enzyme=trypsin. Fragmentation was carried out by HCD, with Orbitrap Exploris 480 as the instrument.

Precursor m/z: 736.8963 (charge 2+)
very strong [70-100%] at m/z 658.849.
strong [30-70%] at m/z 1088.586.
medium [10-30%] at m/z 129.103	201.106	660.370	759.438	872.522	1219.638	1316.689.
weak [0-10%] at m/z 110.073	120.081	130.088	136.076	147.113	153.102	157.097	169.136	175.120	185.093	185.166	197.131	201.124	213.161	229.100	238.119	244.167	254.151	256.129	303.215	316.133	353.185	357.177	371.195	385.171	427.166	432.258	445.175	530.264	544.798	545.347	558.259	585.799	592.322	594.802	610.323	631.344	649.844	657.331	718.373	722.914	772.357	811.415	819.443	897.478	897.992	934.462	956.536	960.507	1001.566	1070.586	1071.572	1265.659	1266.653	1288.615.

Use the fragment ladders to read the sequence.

The precursor, m/z 736.8963 with charge state 2+, has neutral mass 1471.778 Da.

y series, C-terminal end first, starting from the mass of water plus a proton (19.018):
y1 147.113: +128.095 = K
y2 303.215: +156.102 = R
y3 432.258: +129.043 = E
y4 545.347: +113.089 = L/I
y5 660.370: +115.023 = D
y6 759.438: +99.068 = V
y7 872.522: +113.084 = L/I
y8 1001.566: +129.044 = E
y10 1219.638: +218.072 = a gap that could be A + M(+15.99), or M + S
y11 1316.689: +97.051 = P
Gap between the last y ion and the whole peptide (MH+): 156.10 = a gap that could be R, or G + V

b fragments, read from the N-terminus, starting with one proton (1.007):
b ion 157.097: +156.090 = a gap that could be R, or G + V
b ion 254.151: +97.054 = P

Sequence with mass gaps: (156.090 Da)P(218.072 Da)ELVDLERK. Each L may be isoleucine.

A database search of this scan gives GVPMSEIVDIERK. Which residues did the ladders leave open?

GV accounts for the 156.090 gap (calc. 156.090).
MS accounts for the 218.072 gap (calc. 218.073).
Total: 1471.770 Da calculated, 1471.778 Da from the precursor.

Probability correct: 99%
Labelled peaks: 147.113 y1 | 303.215 y2 | 432.258 y3 | 545.347 y4 | 660.370 y5 | 759.438 y6 | 872.522 y7 | 1001.566 y8 | 544.798 y9(2+) | 1219.638 y10 | 610.323 y10(2+) | 1316.689 y11 | 658.849 y11(2+) | 157.097 b2 | 254.151 b3 | 130.088 y1-NH3 | 1070.586 y9-H2O | 1071.572 y9-NH3 | 649.844 y11-H2O(2+) | 129.103 a2 | 185.166 IV-CO internal | 197.131 VP internal | 201.106 PM-CO internal | 213.161 IV internal | 229.100 PM internal | 316.133 PMS internal | 445.175 PMSE internal | 558.259 PMSEI internal | 657.331 PMSEIV internal